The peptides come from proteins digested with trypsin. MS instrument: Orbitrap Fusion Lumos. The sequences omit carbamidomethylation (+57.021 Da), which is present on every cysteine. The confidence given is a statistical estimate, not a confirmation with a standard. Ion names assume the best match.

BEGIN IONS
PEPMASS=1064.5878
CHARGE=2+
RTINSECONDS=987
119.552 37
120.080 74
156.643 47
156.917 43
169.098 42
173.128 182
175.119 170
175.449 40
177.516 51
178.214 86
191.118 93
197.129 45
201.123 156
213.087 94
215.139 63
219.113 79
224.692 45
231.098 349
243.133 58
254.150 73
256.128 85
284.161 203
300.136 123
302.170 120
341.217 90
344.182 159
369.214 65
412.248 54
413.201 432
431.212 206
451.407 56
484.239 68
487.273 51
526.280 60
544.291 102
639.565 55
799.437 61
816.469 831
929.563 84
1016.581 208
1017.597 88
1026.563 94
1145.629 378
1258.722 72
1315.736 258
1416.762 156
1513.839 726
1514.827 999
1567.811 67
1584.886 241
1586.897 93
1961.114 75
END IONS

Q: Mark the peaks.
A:
175.12: y1
816.47: y7
929.56: y8
1016.58: y9
1145.63: y10
1258.72: y11
1315.74: y12
1416.76: y13
1513.84: y14
1584.89: y15
201.12: b2
302.17: b3
431.21: b4
544.29: b5
799.44: y7-NH3
284.16: b3-H2O
413.20: b4-H2O
526.28: b5-H2O
173.13: a2
169.10: internal AP
191.12: internal FA-CO
197.13: internal PV
213.09: internal TE-H2O
215.14: internal IT
219.11: internal FA
231.10: internal TE
243.13: internal EI
256.13: internal PTG
344.18: internal ITE
369.21: internal PTGI
120.08: F immonium

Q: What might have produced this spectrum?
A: SITEIAPTGIESLPVNFALR (near certain, 99%)

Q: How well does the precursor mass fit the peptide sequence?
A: The calculated m/z equals 1064.5861; accordingly, the error equals +1.6 ppm.